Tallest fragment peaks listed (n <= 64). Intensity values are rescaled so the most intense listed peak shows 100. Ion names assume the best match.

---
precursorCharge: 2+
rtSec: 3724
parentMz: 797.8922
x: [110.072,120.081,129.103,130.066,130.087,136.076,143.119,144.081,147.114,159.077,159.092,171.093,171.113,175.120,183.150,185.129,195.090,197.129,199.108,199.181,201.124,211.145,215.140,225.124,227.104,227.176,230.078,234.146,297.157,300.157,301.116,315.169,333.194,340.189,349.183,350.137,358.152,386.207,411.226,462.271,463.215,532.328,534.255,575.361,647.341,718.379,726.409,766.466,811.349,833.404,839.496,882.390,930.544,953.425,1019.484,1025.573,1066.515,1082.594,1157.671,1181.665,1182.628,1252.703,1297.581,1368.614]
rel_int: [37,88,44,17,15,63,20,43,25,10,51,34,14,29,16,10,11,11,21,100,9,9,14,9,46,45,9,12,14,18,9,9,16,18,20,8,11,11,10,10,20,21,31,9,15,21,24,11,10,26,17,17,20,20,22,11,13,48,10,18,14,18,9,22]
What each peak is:
y(1) +K: 147.114
y(2) +S: 234.146
y(4) +ND: 463.215
y(5) +A: 534.255
y(6) +L: 647.341
y(7) +A: 718.379
y(8) +D: 833.404
y(9) +W: 1019.484
y(11) +DY: 1297.581
y(12) +A: 1368.614
b(2) +II: 227.176
y(1)-H2O: 129.103
y(1)-NH3: 130.087
a(2): 199.181
internal IAD: 300.157
internal AND: 301.116
internal ADY: 350.137
imm(Y): 136.076
imm(W): 159.092
Rank 1: IIADYWDALANDSK
Chance of being right: 99%
Molecular formula: C72H107N17O24
Mass error: +1.5 ppm
Matched intensity: 39%
Backbone bonds with an ion: 10 of 13
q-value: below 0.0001

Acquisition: The protease here was trypsin. Ions fragmented via HCD.